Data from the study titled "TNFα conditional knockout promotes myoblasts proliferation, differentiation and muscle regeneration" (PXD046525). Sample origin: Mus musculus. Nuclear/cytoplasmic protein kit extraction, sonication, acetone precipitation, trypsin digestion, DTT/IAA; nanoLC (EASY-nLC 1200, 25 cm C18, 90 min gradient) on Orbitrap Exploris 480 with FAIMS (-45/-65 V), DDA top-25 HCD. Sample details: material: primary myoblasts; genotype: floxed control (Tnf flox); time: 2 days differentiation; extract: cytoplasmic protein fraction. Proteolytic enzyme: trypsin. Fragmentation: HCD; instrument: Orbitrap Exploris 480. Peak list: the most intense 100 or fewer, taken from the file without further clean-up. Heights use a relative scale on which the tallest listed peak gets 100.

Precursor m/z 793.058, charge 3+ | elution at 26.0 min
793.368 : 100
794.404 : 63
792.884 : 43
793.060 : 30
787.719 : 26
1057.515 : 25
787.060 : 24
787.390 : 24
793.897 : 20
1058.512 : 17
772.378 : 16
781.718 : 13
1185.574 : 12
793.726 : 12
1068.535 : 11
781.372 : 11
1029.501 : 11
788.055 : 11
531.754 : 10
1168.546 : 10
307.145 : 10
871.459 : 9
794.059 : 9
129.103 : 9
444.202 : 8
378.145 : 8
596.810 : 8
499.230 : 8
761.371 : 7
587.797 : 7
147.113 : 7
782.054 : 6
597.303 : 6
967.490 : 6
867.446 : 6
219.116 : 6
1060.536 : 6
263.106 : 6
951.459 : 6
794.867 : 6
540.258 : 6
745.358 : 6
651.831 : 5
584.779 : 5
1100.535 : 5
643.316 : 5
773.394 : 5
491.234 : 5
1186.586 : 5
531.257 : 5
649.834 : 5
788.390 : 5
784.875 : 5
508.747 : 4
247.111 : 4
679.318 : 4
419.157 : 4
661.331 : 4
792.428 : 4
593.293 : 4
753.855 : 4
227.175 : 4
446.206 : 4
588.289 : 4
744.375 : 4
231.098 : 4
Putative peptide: EEKEQHGLQLQGEVSQLHC[Carbamidomethyl]K - confident
Modified residues: carbamidomethylation on C19; Theoretical neutral mass: 2376.1492 Da; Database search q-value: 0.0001; Source protein: Early endosome antigen 1 (Eea1, Q8BL66); Location: 403-422
Fragment annotation:
147.113 → y1
307.145 → y2
444.202 → y3
772.378 → y6
871.459 → y7
1057.515 → y9
1185.574 → y10
593.293 → y10++
649.834 → y11++
867.446 → y15++
951.459 → b8
540.258 → b9++
596.810 → b10++
753.855 → b13++
967.490 → b17++
129.103 → y1-H2O
1168.546 → y10-NH3
584.779 → y10-NH3++
531.257 → b9-H2O++
531.754 → b9-NH3++
587.797 → b10-H2O++
588.289 → b10-NH3++
651.831 → b11-H2O++
745.358 → b13-NH3++
231.098 → a2
787.060 → precursor-H2O+++
793.060 → precursor+++
787.390 → precursor-H2O+++ 13C
787.719 → precursor-H2O+++ 13C2
788.055 → precursor-H2O+++ 13C3
1058.512 → y9 13C
1186.586 → y10 13C